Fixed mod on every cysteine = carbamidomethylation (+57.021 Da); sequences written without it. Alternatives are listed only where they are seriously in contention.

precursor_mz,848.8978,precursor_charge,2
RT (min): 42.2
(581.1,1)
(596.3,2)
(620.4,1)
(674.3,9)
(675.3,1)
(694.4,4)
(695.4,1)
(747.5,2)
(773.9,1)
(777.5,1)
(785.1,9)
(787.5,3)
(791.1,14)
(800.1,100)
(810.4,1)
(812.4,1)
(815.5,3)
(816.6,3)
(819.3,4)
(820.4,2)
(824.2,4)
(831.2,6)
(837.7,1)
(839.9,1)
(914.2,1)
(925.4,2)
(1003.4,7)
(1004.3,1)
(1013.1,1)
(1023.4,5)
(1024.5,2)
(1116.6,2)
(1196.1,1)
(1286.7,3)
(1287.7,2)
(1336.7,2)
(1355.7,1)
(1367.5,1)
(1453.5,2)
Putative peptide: RSS(+79.97)GLISELPSEEGR - 80%; else RS(+79.97)SGLISELPSEEGR - 20%
Positional isomers that this scan does not fully resolve.
From protein: F-actin-uncapping protein LRRC16A (Carmil1, Q6EDY6); Species: Mus musculus; Measured neutral mass: 1695.781 Da
Ions assigned, taking the likeliest candidate: 596.3 = b6-H3PO4; 674.3 = y6; 675.3 = y6 M+1; 694.4 = b6; 695.4 = b6 M+1; 787.5 = y7; 800.1 = p-H3PO4^2+; 812.4 = b8-H3PO4; 1003.4 = y9; 1004.3 = y9 M+1; 1023.4 = b9; 1024.5 = b9 M+1; 1116.6 = y10; 1286.7 = y12; 1287.7 = y12 M+1; 1336.7 = b12; 1355.7 = y13-H3PO4; 1453.5 = y13

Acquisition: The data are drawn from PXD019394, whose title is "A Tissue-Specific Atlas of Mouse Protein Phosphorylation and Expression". The material is from Mus musculus. Recorded for this sample: run type: fraction series; material: testis; extract: phosphopeptides, SCX-IMAC enrichment; fraction: 9. Digestion of the proteins employed trypsin. Setup: LTQ Orbitrap, CID. Low-resolution MS/MS; allow 0.5 m/z on fragment masses.